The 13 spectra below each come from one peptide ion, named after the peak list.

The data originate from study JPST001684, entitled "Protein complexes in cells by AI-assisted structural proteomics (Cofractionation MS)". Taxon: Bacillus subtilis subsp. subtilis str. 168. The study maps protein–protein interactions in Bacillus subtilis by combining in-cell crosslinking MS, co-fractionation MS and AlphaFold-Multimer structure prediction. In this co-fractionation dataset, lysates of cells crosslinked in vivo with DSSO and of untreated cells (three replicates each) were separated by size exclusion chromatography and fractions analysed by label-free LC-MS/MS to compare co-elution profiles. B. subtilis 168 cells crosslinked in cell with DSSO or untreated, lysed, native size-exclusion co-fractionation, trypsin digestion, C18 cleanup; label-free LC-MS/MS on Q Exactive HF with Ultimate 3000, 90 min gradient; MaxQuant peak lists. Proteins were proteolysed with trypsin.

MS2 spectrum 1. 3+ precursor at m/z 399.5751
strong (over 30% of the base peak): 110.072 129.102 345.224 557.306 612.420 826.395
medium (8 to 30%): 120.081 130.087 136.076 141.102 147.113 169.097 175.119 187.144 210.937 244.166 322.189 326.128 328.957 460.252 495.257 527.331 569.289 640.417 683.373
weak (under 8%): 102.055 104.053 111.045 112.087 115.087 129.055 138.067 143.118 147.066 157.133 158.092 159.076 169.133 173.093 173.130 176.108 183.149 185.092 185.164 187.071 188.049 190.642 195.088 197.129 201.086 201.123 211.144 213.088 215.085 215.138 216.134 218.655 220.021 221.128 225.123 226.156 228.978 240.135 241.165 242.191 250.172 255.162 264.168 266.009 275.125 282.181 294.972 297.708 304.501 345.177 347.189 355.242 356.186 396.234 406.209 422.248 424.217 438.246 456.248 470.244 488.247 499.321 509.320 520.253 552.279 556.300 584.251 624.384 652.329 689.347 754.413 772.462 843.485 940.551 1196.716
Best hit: RKLELPDGIR
Match probability: 99%
Backbone bonds with an ion: 5 of 9
What each peak is:
175.119 → y1
345.224 → y3
460.252 → y4
557.306 → y5
527.331 → b4
264.168 → b4^2
640.417 → b5
158.092 → y1-NH3
190.642 → b3-H2O^2
509.320 → b4-H2O
255.162 → b4-H2O^2
612.420 → a5
1196.716 → p
102.055 → Imm-E
112.087 → Imm-R-NH3

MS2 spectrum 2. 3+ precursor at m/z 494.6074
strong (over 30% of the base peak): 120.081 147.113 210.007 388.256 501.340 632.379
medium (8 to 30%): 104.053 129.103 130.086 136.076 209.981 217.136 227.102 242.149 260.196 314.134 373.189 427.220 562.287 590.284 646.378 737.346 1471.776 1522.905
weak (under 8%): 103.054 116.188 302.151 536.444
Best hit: SPELYFIMLGAIK
Match probability: 99%
Backbone bonds with an ion: 9 of 12
What each peak is:
147.113 → y1
260.196 → y2
388.256 → y4
501.340 → y5
632.379 → y6
314.134 → b3
427.220 → b4
590.284 → b5
737.346 → b6
129.103 → y1-H2O
130.086 → y1-NH3
562.287 → a5
227.102 → PE internal
242.149 → LGA internal
302.151 → MLG internal
373.189 → MLGA internal
104.053 → Imm-M
120.081 → Imm-F
136.076 → Imm-Y

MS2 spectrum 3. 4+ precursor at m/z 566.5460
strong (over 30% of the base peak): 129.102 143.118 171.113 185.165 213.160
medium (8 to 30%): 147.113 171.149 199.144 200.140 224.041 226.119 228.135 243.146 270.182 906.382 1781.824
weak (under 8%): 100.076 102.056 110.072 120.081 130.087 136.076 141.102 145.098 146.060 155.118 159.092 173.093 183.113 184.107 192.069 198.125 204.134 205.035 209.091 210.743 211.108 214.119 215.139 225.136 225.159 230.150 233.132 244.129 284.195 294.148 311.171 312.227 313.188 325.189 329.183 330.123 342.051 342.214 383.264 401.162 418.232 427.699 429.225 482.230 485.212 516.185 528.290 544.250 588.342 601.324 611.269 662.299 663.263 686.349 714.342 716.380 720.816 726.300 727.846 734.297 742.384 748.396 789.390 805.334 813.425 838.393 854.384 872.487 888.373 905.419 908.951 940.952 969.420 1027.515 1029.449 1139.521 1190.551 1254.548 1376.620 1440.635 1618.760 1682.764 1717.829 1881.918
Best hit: AVVIVVNKWDAVDKDESTM(+15.99)K
Match probability: 99%
Backbone bonds with an ion: 15 of 19
What each peak is:
147.113 → y1
294.148 → y2
482.230 → y4
611.269 → y5
726.300 → y6
854.384 → y7
427.699 → y7^2
969.420 → y8
485.212 → y8^2
1139.521 → y10
1254.548 → y11
1440.635 → y12
720.816 → y12^2
1682.764 → y14
1781.824 → y15
940.952 → y16^2
171.113 → b2
270.182 → b3
383.264 → b4
129.102 → y1-H2O
130.087 → y1-NH3
230.150 → y2-CH4SO
418.232 → y4-CH4SO
662.299 → y6-CH4SO
905.419 → y8-CH4SO
1190.551 → y11-CH4SO
1376.620 → y12-CH4SO
1618.760 → y14-CH4SO
1717.829 → y15-CH4SO
908.951 → y16-CH4SO^2
143.118 → a2
312.227 → VVI internal
313.188 → VVN internal
342.214 → VNK internal
429.225 → NKW internal
528.290 → VNKW internal
544.250 → NKWD internal
102.056 → Imm-E
159.092 → Imm-W

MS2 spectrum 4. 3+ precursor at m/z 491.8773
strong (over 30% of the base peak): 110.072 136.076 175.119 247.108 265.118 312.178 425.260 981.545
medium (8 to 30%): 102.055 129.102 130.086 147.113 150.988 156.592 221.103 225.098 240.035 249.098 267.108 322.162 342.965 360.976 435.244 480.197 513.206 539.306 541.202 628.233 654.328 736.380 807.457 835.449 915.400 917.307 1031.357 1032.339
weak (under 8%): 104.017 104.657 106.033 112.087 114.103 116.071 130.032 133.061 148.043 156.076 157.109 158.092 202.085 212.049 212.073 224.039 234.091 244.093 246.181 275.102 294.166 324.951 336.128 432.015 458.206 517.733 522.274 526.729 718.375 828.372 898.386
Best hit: EYEHSC[+71.0371]DNLHR
Match probability: 90%
What each peak is:
175.119 → y1
312.178 → y2
156.592 → y2^2
425.260 → y3
539.306 → y4
654.328 → y5
828.372 → y6
915.400 → y7
458.206 → y7^2
526.729 → y8^2
157.109 → y1-H2O
158.092 → y1-NH3
294.166 → y2-H2O
522.274 → y4-NH3
898.386 → y7-NH3
517.733 → y8-H2O^2
275.102 → b2-H2O
541.202 → b4-H2O
628.233 → b5-H2O
917.307 → b7-H2O
1031.357 → b8-H2O
1032.339 → b8-NH3
102.055 → a1
265.118 → a2
225.098 → HS internal
249.098 → EH-H2O internal
267.108 → EH internal
110.072 → Imm-H
112.087 → Imm-R-NH3
136.076 → Imm-Y

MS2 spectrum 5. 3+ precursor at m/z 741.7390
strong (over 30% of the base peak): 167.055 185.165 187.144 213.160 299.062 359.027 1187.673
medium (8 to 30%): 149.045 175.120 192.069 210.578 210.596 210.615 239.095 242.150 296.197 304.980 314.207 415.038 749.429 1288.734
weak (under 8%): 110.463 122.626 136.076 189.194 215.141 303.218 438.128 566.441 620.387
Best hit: IVTIGGGSSYTPELVEGFIKR
Match probability: 90%
Backbone bonds with an ion: 8 of 20
What each peak is:
175.120 → y1
303.218 → y2
620.387 → y5
749.429 → y6
1187.673 → y10
1288.734 → y11
213.160 → b2
314.207 → b3
296.197 → b3-H2O
185.165 → a2
187.144 → TI-CO internal
215.141 → TI internal
136.076 → Imm-Y

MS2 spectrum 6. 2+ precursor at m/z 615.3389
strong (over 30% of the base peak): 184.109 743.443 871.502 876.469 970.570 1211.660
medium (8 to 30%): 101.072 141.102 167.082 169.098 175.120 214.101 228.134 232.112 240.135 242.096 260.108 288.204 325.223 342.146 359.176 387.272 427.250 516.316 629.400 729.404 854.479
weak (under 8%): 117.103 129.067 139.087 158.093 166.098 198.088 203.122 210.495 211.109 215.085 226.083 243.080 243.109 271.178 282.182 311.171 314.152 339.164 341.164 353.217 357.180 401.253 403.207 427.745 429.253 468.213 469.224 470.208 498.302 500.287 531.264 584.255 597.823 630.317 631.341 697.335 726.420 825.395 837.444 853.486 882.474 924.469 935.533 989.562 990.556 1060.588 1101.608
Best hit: QMVQNIEVIR
Match probability: 99%
Backbone bonds with an ion: 9 of 9
What each peak is:
175.120 → y1
288.204 → y2
387.272 → y3
516.316 → y4
629.400 → y5
743.443 → y6
871.502 → y7
970.570 → y8
1101.608 → y9
260.108 → b2
359.176 → b3
158.093 → y1-NH3
271.178 → y2-NH3
498.302 → y4-H2O
726.420 → y6-NH3
853.486 → y7-H2O
854.479 → y7-NH3
427.250 → y7-H2O^2
427.745 → y7-NH3^2
242.096 → b2-H2O
243.080 → b2-NH3
341.164 → b3-H2O
342.146 → b3-NH3
469.224 → b4-H2O
470.208 → b4-NH3
584.255 → b5-NH3
697.335 → b6-NH3
825.395 → b7-H2O
924.469 → b8-H2O
101.072 → a1
232.112 → a2
228.134 → VQ internal
243.109 → QN internal
357.180 → NIE internal

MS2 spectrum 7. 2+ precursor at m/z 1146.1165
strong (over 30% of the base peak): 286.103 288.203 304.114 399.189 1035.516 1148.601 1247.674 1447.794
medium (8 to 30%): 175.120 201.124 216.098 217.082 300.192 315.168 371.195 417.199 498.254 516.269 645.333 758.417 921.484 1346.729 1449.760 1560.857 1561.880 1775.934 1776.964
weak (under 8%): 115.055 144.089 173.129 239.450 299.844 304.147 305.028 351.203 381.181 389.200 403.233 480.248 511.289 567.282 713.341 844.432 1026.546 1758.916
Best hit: SESLVSQITVVLNYLNQDLR
Match probability: 99%
Backbone bonds with an ion: 16 of 19
What each peak is:
175.120 → y1
288.203 → y2
403.233 → y3
645.333 → y5
758.417 → y6
921.484 → y7
1035.516 → y8
1148.601 → y9
1247.674 → y10
1346.729 → y11
1447.794 → y12
1560.857 → y13
1775.934 → y15
217.082 → b2
304.114 → b3
417.199 → b4
516.269 → b5
844.432 → b8
1758.916 → y15-NH3
286.103 → b3-H2O
399.189 → b4-H2O
498.254 → b5-H2O
713.341 → b7-H2O
1026.546 → b10-H2O
173.129 → SL-CO internal
201.124 → SL internal
216.098 → SQ internal
300.192 → SLV internal
315.168 → VSQ internal

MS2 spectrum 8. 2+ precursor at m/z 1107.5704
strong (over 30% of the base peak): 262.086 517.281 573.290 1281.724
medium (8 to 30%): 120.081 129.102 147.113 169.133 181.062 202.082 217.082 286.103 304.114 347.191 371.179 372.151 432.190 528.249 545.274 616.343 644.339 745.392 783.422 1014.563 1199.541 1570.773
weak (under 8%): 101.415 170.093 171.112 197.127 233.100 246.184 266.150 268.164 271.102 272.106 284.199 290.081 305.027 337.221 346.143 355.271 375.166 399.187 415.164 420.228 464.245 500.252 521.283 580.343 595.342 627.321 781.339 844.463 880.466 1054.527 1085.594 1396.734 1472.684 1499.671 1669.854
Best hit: NM[+15.9949]LGLVC[+71.0371]DPVAGLVEVPC[+71.0371]VK
Match probability: 90%
What each peak is:
147.113 → y1
246.184 → y2
420.228 → y3
517.281 → y4
616.343 → y5
745.392 → y6
844.463 → y7
1014.563 → y9
1085.594 → y10
1281.724 → y12
1396.734 → y13
1570.773 → y14
1669.854 → y15
262.086 → b2
375.166 → b3
432.190 → b4
545.274 → b5
644.339 → b6
129.102 → y1-H2O
500.252 → y4-NH3
415.164 → b4-NH3
528.249 → b5-NH3
580.343 → b6-CH4SO
627.321 → b6-NH3
169.133 → PV-CO internal
171.112 → LG internal
197.127 → PV internal
268.164 → PVA internal
272.106 → PC[+71.0371] internal
290.081 → C[+71.0371]D internal

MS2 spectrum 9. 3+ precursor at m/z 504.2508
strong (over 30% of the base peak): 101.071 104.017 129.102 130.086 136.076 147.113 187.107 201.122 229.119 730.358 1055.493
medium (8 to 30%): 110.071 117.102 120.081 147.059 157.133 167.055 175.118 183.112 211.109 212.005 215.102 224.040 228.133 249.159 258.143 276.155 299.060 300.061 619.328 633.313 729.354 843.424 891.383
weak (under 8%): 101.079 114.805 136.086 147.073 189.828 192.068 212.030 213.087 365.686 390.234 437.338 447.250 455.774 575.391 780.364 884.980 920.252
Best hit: IDVQPDSHTELEK
Match probability: 99%
Backbone bonds with an ion: 6 of 12
What each peak is:
147.113 → y1
276.155 → y2
619.328 → y5
843.424 → y7
1055.493 → y9
229.119 → b2
129.102 → y1-H2O
130.086 → y1-NH3
258.143 → y2-H2O
633.313 → y11-NH3^2
211.109 → b2-H2O
201.122 → a2
101.071 → Imm-Q
110.071 → Imm-H

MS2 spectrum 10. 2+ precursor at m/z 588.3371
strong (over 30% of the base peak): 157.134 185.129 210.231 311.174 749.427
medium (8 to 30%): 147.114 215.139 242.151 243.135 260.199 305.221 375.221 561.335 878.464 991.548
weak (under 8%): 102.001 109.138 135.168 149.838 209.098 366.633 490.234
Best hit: ALLEFLNDLK
Match probability: 99%
Backbone bonds with an ion: 6 of 9
What each peak is:
147.114 → y1
260.199 → y2
375.221 → y3
749.427 → y6
878.464 → y7
991.548 → y8
185.129 → b2
157.134 → a2
215.139 → LE-CO internal
243.135 → LE internal
490.234 → FLND internal

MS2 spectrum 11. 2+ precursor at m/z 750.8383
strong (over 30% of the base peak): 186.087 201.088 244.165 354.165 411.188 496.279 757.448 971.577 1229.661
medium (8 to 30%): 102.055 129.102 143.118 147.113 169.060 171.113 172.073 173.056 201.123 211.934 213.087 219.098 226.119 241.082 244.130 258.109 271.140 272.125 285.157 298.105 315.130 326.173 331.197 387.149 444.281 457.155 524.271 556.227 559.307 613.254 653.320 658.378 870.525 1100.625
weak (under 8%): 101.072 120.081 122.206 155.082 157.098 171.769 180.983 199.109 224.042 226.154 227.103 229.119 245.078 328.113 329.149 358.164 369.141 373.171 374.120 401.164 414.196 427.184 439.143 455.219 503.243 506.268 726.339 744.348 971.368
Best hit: (-17.03)-QELGIEDETVGQEA
Match probability: 99%
Backbone bonds with an ion: 7 of 13
What each peak is:
219.098 → y2
503.243 → y5
241.082 → b2
354.165 → b3
411.188 → b4
524.271 → b5
653.320 → b6
201.088 → y2-H2O
329.149 → y3-H2O
387.149 → y4-NH3
213.087 → a2
326.173 → a3
496.279 → a5
285.157 → VGQ internal
315.130 → GQE internal
358.164 → IED internal
374.120 → EDE internal
414.196 → VGQE internal
101.072 → Imm-Q
102.055 → Imm-E

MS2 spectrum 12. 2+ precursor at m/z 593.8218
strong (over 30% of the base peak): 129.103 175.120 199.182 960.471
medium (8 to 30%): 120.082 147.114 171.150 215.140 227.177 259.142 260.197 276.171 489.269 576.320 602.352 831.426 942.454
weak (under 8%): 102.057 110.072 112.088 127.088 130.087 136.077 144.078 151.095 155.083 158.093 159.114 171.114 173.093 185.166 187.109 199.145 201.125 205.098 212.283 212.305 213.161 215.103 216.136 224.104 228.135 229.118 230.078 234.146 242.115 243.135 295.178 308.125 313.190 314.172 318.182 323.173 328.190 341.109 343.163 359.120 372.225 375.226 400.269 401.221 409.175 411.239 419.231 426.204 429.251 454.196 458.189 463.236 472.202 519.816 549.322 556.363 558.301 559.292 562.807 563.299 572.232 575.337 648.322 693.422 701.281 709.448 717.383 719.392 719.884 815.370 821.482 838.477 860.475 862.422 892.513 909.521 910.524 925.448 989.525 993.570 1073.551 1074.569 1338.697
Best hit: IIENDINDLK
Match probability: 99%
Backbone bonds with an ion: 9 of 9
What each peak is:
147.114 → y1
260.197 → y2
375.226 → y3
489.269 → y4
602.352 → y5
717.383 → y6
831.426 → y7
960.471 → y8
1073.551 → y9
227.177 → b2
129.103 → y1-H2O
130.087 → y1-NH3
942.454 → y8-H2O
199.182 → a2
201.125 → DI-CO internal
215.140 → IE-CO internal
228.135 → IN internal
229.118 → DI internal
230.078 → ND internal
243.135 → IE internal
341.109 → END-H2O internal
343.163 → NDI internal
359.120 → END internal
458.189 → DIND internal
102.057 → Imm-E

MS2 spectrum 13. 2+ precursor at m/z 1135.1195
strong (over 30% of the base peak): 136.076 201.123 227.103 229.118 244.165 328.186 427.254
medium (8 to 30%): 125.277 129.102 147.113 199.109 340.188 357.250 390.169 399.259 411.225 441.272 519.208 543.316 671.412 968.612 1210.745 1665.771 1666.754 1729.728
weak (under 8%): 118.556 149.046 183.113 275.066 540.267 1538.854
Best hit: EVYPELAEQLELAIKGELPK
Match probability: 90%
Backbone bonds with an ion: 9 of 19
What each peak is:
147.113 → y1
244.165 → y2
357.250 → y3
543.316 → y5
671.412 → y6
968.612 → y9
1210.745 → y11
1538.854 → y14
229.118 → b2
129.102 → y1-H2O
201.123 → a2
199.109 → PE-CO internal
227.103 → PE internal
340.188 → PEL internal
390.169 → YPE internal
411.225 → PELA internal
427.254 → LELA internal
540.267 → PELAE internal
136.076 → Imm-Y